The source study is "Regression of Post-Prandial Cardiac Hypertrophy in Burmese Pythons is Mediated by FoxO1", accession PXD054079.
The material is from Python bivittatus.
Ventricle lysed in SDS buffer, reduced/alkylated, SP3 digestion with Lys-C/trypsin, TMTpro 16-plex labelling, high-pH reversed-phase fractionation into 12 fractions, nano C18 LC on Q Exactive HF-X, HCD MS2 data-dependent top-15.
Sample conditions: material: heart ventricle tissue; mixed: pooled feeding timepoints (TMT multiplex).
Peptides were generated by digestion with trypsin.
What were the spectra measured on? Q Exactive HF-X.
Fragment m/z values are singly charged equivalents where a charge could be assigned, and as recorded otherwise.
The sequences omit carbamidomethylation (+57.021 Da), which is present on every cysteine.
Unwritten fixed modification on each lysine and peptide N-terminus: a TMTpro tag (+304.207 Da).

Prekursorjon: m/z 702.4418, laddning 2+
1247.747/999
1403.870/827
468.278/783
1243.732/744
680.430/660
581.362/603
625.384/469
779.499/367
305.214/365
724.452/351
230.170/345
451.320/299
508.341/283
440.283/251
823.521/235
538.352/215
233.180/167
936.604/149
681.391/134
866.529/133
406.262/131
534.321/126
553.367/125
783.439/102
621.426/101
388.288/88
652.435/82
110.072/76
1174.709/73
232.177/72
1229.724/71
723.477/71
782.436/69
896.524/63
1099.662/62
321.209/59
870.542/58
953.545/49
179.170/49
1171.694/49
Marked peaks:
prec: 1403.87
b1: 468.28
b3: 680.43
b2: 581.36
y3: 625.38
b4: 779.50
cleaved tag: 305.21
y4: 724.45
y1: 451.32
a1: 440.28
y5: 823.52
y2: 538.35
y6: 936.60
b5: 866.53
a2: 553.37
a3: 652.44
Assignment: YIVVSSK 0.99
PTMs: only the fixed ones | Formula: C53[13C]14H112N10[15N]4O17 | Theoretical neutral mass: 1402.8681 Da | Protein: non-specific serine/threonine protein kinase (LOC103065877, A0A9F2WMA8) | Location: 382-388 | Taxon: Python bivittatus | Precursor neutral mass: 1402.869 Da